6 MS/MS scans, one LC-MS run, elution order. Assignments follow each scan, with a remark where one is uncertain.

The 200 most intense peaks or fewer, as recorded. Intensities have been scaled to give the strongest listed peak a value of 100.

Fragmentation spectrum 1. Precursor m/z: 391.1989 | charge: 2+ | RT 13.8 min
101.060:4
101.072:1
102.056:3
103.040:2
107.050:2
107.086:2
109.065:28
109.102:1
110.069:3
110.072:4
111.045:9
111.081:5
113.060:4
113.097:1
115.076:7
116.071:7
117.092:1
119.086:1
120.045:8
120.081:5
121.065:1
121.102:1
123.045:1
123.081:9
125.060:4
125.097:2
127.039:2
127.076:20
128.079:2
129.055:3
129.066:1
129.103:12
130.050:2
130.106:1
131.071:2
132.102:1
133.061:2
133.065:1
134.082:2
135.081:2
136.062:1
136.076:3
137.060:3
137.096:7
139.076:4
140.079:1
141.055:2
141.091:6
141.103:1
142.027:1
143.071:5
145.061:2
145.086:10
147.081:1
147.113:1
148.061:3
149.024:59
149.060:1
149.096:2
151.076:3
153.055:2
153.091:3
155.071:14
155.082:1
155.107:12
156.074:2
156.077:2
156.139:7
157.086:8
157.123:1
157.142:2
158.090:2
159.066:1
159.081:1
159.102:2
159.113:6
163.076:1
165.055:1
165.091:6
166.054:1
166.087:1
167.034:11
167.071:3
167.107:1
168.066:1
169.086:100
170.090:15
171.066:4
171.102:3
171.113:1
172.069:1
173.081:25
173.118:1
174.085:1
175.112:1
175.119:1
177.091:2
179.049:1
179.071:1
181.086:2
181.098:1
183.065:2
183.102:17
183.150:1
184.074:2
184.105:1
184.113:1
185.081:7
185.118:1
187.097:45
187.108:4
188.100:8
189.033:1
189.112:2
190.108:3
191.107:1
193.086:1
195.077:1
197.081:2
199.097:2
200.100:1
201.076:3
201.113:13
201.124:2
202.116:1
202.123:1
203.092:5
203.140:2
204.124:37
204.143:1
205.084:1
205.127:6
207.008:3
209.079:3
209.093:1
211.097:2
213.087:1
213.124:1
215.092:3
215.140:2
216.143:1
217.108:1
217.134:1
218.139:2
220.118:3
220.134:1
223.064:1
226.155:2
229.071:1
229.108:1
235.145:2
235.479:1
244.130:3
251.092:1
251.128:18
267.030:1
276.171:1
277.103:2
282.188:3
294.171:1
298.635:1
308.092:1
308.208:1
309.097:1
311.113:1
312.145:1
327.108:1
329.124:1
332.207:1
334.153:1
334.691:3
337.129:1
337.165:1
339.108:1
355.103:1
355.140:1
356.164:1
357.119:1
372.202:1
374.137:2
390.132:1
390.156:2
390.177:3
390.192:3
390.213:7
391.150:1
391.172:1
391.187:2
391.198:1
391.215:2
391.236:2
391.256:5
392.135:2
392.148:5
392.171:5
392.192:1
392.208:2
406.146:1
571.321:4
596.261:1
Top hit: none found

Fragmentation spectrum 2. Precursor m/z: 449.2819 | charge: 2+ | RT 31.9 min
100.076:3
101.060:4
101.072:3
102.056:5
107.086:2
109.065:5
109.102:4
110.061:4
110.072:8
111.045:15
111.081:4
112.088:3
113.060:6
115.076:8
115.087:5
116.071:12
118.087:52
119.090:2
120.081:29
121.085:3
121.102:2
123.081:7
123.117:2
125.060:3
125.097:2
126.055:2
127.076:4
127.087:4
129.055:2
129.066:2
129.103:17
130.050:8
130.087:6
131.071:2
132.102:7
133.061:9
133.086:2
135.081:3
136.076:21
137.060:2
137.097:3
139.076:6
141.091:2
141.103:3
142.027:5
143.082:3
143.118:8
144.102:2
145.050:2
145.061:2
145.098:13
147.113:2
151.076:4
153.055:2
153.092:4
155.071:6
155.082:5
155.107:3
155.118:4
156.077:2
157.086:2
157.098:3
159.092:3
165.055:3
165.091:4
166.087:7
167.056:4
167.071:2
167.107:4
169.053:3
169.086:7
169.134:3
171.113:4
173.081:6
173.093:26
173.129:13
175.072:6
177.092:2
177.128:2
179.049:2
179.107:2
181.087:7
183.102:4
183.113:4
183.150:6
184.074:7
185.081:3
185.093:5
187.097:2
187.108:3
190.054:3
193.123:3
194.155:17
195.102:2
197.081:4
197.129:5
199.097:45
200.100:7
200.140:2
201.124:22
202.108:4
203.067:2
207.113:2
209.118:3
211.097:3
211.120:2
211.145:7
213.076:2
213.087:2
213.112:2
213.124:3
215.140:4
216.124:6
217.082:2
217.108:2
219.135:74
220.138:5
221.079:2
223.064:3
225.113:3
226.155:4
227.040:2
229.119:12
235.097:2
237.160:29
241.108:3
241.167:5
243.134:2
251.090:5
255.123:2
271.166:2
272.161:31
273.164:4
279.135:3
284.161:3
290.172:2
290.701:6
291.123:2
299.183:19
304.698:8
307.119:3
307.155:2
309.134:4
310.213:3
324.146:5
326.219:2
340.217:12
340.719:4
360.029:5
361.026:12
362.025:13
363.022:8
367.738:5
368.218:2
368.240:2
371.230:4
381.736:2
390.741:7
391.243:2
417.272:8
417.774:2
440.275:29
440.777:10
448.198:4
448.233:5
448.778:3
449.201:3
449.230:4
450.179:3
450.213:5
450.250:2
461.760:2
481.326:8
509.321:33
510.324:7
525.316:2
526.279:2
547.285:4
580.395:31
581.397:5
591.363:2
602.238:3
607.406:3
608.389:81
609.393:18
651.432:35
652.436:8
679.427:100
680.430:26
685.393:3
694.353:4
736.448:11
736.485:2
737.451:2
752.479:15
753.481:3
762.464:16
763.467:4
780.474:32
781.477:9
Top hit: AARPLVATV
Estimated confidence: 90%
Chemical formula: C40H72N12O11
Calculated monoisotopic mass: 896.5444 Da
Bonds covered: 6 of 8
Order not fixed by the main ion series: P4-L5
What each peak is: y(1)-H2O = 100.076 | immonium R-NH3 = 112.088 | a(2) = 115.087 | y(1) = 118.087 | y(1)+i = 119.090 | b(2) = 143.082 | internal-VA-CO = 143.118 | internal-AT-CO = 145.098 | internal-AT-H2O = 155.082 | internal-VA = 171.113 | internal-AT = 173.093 | internal-PL-CO = 183.150 | y(2)-H2O = 201.124 | internal-PL = 211.145 | y(2) = 219.135 | y(2)+i = 220.138 | y(3)-H2O = 272.161 | y(3)-H2O+i = 273.164 | y(3) = 290.172 | b(3) = 299.183 | b(6)²⁺ = 304.698 | internal-PLV = 310.213 | b(7)²⁺ = 340.217 | b(7)²⁺+i = 340.719 | y(4)-H2O = 371.230 | b(8)-H2O²⁺ = 381.736 | b(8)²⁺ = 390.741 | b(8)²⁺+i = 391.243 | parent-H2O²⁺ = 440.275 | parent-H2O²⁺+i = 440.777 | a(5) = 481.326 | b(5) = 509.321 | b(5)+i = 510.324 | a(6) = 580.395 | a(6)+i = 581.397 | b(6)-NH3 = 591.363 | b(6) = 608.389 | b(6)+i = 609.393 | a(7) = 651.432 | a(7)+i = 652.436 | b(7) = 679.427 | b(7)+i = 680.430 | a(8) = 752.479 | a(8)+i = 753.481 | b(8)-H2O = 762.464 | b(8)-H2O+i = 763.467 | b(8) = 780.474 | b(8)+i = 781.477

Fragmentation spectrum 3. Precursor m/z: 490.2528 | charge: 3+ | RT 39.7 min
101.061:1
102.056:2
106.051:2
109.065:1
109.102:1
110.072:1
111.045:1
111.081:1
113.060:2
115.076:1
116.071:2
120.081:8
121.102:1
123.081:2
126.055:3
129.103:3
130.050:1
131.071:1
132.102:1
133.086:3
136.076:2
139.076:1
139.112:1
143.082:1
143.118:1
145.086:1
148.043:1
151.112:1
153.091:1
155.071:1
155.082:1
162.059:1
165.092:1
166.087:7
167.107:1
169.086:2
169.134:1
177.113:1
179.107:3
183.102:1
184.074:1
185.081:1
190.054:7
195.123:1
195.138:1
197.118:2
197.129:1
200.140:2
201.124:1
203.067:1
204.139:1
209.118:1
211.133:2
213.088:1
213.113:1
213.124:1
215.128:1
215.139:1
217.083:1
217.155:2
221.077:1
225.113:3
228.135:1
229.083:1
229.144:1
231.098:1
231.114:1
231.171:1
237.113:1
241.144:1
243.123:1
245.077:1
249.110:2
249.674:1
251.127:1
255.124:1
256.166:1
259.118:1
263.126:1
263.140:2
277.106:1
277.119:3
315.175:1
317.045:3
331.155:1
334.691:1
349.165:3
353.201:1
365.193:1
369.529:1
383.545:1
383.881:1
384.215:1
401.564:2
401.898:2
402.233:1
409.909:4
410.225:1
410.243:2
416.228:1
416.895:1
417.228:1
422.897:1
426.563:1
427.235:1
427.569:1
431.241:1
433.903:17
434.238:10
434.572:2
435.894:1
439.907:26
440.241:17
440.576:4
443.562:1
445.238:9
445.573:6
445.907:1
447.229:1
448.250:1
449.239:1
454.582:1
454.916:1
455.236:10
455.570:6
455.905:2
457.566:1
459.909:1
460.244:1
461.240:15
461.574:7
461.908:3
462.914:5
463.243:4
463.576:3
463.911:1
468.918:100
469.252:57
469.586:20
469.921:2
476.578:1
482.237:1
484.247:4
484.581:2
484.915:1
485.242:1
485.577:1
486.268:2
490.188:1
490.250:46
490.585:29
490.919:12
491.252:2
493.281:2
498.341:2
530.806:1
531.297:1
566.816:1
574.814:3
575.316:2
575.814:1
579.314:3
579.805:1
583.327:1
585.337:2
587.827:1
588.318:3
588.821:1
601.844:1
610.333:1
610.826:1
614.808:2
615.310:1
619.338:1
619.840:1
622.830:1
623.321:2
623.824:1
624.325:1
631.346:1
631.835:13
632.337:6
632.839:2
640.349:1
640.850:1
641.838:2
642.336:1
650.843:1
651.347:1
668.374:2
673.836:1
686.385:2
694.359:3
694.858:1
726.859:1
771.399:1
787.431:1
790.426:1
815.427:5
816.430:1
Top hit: none found

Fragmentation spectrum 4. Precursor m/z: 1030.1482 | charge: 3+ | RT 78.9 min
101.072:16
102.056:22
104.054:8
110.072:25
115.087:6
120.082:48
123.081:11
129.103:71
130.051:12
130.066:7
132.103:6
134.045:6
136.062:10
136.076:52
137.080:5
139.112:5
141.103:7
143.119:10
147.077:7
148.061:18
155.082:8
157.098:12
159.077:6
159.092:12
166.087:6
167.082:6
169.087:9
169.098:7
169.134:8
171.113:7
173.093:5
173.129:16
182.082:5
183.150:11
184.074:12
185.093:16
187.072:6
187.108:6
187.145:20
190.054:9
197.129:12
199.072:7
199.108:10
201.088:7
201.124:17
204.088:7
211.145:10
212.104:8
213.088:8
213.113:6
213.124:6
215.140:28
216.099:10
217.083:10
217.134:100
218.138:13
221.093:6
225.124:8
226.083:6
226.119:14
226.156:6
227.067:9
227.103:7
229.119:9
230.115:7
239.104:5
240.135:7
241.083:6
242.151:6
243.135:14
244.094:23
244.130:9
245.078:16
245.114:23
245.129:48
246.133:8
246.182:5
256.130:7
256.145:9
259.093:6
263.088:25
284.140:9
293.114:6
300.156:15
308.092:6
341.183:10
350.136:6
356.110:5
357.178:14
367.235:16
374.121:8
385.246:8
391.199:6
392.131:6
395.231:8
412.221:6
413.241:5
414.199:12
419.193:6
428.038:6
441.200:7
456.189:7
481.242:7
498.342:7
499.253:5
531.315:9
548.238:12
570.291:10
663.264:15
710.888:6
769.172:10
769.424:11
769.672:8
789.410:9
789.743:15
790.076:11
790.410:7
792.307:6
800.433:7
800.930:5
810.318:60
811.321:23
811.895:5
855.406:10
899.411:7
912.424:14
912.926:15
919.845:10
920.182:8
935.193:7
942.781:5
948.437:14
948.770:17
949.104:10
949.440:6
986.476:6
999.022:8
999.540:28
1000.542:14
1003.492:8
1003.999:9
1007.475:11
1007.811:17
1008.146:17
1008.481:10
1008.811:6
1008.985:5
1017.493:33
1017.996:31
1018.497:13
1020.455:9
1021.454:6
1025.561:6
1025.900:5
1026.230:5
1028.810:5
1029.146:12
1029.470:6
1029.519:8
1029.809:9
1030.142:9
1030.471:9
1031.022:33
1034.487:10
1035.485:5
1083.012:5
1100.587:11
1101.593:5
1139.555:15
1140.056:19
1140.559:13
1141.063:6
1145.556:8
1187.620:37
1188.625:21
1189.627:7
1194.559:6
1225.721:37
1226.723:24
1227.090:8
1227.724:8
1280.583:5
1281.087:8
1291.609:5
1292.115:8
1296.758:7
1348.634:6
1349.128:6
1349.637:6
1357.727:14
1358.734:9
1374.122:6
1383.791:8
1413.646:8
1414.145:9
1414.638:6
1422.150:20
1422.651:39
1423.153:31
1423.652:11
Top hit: unidentified

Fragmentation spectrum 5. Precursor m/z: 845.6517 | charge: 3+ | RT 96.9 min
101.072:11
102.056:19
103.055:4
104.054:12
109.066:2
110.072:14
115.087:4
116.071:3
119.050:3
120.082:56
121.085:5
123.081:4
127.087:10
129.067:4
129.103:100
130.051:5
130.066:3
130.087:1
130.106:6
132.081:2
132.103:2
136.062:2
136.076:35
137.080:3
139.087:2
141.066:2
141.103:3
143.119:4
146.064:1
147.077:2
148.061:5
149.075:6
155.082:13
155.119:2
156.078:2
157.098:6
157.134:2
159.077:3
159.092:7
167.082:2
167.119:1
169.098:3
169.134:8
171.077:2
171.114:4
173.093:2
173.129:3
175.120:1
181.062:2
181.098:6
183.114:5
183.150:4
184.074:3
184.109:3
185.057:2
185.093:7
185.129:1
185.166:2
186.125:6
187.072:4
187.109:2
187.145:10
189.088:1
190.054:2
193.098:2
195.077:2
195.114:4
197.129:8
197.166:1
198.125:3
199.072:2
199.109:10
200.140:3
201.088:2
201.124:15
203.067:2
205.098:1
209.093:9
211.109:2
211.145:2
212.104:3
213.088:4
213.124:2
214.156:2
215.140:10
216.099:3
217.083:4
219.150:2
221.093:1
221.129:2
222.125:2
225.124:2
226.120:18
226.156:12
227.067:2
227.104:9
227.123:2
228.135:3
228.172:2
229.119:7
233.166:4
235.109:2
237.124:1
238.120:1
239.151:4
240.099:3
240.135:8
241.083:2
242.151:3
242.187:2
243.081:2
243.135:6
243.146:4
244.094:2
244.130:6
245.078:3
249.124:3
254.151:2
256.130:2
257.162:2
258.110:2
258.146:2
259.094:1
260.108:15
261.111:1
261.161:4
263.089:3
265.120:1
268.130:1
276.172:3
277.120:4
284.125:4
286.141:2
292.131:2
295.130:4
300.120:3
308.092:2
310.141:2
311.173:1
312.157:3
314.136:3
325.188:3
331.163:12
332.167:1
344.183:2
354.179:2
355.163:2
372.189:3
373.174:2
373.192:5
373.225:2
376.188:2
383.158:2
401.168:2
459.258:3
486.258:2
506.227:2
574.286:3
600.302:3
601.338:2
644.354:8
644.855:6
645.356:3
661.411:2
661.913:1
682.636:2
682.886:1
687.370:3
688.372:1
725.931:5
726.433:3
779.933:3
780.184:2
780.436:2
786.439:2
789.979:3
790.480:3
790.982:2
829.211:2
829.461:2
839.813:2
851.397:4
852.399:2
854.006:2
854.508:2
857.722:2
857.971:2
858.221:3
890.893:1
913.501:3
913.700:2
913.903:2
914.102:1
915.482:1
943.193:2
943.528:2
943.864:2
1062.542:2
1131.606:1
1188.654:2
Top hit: unknown

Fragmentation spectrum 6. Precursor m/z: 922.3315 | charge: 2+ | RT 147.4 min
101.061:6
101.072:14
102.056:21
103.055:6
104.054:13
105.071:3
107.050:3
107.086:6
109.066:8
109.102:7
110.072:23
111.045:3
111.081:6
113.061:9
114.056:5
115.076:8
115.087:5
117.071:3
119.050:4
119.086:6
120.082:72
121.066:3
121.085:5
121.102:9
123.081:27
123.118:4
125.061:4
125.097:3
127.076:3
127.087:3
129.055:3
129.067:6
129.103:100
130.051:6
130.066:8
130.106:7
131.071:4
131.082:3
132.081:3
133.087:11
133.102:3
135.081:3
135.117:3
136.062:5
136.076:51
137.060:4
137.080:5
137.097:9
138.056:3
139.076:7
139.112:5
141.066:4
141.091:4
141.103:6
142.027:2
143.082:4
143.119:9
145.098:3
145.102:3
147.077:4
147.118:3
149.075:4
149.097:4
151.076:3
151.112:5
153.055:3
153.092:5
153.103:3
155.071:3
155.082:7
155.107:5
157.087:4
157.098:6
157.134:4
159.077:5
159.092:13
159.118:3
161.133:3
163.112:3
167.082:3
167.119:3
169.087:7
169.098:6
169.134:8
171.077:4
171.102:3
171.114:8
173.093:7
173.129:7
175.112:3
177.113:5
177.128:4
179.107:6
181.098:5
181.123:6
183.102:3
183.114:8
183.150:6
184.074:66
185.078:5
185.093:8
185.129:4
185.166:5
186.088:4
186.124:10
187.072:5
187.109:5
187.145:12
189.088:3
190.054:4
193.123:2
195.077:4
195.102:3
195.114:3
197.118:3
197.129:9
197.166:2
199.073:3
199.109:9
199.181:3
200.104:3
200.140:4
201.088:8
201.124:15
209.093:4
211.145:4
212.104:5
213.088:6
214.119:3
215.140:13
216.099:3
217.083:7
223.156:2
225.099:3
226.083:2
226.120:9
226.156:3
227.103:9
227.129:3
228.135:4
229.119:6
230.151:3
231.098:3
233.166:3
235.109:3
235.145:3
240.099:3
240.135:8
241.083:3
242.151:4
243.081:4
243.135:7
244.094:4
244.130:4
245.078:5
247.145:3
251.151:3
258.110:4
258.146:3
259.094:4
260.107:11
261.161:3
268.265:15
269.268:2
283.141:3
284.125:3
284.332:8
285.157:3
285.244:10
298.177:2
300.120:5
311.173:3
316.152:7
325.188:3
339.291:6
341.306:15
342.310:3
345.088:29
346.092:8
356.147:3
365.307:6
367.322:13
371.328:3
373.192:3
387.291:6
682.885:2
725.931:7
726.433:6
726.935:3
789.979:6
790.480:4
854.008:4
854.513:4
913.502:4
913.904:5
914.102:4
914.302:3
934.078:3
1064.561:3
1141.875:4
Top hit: unknown

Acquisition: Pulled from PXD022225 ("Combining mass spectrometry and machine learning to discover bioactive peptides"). The origin of the sample is Mus musculus. Sample conditions: material: brain; strain: C57BL/KS; genotype: Lepr db/+; health: lean control; time: age 15 weeks. These peptides were analyzed without prior protease digestion. Acquired with HCD fragmentation.